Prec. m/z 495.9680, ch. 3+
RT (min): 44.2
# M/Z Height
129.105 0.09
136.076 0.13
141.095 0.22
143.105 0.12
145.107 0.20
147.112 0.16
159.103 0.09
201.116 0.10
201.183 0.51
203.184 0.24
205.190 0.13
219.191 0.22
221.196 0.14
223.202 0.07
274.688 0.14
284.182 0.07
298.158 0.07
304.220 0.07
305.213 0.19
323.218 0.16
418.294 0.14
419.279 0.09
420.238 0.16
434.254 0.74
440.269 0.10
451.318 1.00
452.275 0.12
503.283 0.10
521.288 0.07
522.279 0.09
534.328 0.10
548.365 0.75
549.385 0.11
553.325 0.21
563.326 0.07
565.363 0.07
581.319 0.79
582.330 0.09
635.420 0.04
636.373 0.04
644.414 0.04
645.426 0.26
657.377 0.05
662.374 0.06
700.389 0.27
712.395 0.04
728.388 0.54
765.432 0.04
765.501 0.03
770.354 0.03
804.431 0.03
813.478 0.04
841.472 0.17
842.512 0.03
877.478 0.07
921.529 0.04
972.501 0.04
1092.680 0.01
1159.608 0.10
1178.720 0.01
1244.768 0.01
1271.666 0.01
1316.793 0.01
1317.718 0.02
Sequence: (itraq8)-EFFLPPK(itraq8) [0.99]
PTMs: an iTRAQ 8-plex tag on the N-terminus and an iTRAQ 8-plex tag on K7
Molecular formula: C59[13C]14H112N14[15N]2O16
Error: -2.1 ppm
Intensity explained: 53%
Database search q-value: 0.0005
Protein match: Myoferlin (MYOF, Q9NZM1)
Organism: Homo sapiens
Order taken from the database: none
Peak identities:
274.688: y2²⁺
305.213: tag ion
323.218: y3²⁺
434.254: b1
451.318: y1
548.365: y2
553.325: a2
581.319: b2
645.426: y3
700.389: a3
728.388: b3
813.478: a4
841.472: b4

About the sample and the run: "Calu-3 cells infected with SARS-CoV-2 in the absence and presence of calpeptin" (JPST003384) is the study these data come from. Species: Homo sapiens. Sample details: strain: Calu-3; material: cells. Protease used: trypsin. For these measurements the instrument was TripleTOF 5600.